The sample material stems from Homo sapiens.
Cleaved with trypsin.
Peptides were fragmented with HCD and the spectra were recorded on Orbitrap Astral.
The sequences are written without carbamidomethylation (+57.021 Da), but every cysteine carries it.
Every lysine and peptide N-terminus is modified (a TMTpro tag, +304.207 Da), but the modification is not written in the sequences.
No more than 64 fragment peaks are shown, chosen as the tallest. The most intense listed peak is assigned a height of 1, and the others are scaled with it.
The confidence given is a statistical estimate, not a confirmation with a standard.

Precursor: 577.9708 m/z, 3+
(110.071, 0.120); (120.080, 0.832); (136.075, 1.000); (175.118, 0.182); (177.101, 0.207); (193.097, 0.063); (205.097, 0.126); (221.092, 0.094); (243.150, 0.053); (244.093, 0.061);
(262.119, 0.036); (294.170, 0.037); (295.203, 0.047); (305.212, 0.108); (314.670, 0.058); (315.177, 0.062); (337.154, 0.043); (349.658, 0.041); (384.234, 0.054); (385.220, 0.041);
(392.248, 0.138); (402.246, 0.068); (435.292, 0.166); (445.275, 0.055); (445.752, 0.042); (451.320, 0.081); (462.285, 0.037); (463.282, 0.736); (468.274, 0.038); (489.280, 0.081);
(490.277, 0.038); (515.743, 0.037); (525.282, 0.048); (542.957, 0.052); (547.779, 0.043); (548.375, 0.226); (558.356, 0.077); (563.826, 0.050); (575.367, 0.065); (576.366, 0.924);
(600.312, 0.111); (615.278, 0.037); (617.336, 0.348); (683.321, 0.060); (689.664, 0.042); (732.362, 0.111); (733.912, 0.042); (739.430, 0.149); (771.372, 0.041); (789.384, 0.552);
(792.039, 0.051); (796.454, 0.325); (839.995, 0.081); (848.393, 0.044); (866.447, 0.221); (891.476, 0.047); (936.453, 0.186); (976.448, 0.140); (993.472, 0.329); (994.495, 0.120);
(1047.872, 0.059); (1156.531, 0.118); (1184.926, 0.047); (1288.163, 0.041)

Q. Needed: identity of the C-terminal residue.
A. R, arginine.

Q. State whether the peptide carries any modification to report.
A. No reportable modification.

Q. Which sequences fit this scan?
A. SAIYGFGDQSNLR (99%)

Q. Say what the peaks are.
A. 175.118 y1, 402.246 y3, 489.280 y4, 617.336 y5, 732.362 y6, 789.384 y7, 936.453 y8, 993.472 y9, 1156.531 y10, 392.248 b1, 463.282 b2, 576.366 b3, 739.430 b4, 796.454 b5, 384.234 y3-H2O, 385.220 y3-NH3, 600.312 y5-NH3, 771.372 y7-H2O, 976.448 y9-NH3, 445.275 b2-H2O, 558.356 b3-H2O, 435.292 a2, 548.375 a3, 866.447 p++, 177.101 internal-GF-CO, 193.097 internal-YG-CO, 205.097 internal-GF, 221.092 internal-YG, 244.093 internal-DQ, 262.119 internal-GFG, 120.080 imm F, 136.075 imm Y, 305.212 intact tag

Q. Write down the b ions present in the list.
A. b1, b2, b3, b4 and b5.

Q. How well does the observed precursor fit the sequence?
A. The m/z calculates to 577.9710, so the error is -0.4 ppm.